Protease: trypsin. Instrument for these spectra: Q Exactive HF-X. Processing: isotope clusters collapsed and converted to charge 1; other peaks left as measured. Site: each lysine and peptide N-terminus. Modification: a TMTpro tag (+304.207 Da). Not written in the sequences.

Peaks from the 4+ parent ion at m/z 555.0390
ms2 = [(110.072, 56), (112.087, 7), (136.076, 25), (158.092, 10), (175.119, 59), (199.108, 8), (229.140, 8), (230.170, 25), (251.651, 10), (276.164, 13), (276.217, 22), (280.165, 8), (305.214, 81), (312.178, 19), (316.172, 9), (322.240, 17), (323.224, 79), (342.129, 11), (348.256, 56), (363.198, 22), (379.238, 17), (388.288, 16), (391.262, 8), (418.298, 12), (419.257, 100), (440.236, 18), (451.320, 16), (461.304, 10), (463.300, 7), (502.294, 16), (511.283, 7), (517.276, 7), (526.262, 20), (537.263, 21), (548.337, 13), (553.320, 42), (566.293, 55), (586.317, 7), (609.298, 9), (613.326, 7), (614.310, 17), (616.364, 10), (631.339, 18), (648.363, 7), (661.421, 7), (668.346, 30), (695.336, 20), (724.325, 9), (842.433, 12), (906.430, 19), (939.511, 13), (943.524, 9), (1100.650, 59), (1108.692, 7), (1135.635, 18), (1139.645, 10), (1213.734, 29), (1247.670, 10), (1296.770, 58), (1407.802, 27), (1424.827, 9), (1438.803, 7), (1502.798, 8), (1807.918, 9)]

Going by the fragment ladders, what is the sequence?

The neutral mass is 2216.127 Da for the 4+ precursor at m/z 555.0390.

y ladder, read from the C-terminal end, beginning with water plus a proton (19.018):
y1 175.119: +156.101 = R
y2 312.178: +137.059 = H
y3 440.236: +128.058 = Q
y4 553.320: +113.084 = L/I
y5 668.346: +115.026 = D
y6 1100.650: +432.304 = K(+304.21)
y7 1213.734: +113.084 = L/I
Gap between the last y ion and the whole peptide (MH+): 1003.40 = a gap that this step does not resolve

b ions: N-terminus first, starting mass one proton (1.007):
b1 419.257: +418.250 = N with the terminal +304.21
b2 566.293: +147.036 = M(+15.99)
b3 695.336: +129.043 = E

The complement of y 1213.734 lies 309.07 from b 695.336: a gap that this step does not resolve

These steps get as far as NM(+15.99)E<gap 309.07>LKDLQHR, leaving the gaps open. Mass does not tell L from I, so L stands for either.

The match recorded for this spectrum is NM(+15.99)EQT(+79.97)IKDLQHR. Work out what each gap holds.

309.07 Da is QT(+79.97), whose residues add up to 309.073.
Its calculated mass is 2216.127 Da, and the precursor gives 2216.127.

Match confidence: 99%
Identified fragments: Imm-H 110.072, Imm-R-NH3 112.087, y1-NH3 158.092, y1 175.119, tag ion 305.214, y2 312.178, a1 391.262, b1 419.257, y3 440.236, b2-CH4SO 502.294, int KD 548.337, y4 553.320, b2 566.293, b3-CH4SO 631.339, int IKD 661.421, y5 668.346, b3 695.336, int T(+79.97)IKD 842.433, b5-H3PO4 906.430, y6 1100.650, y7 1213.734, y8-H3PO4 1296.770, y9-H3PO4 1424.827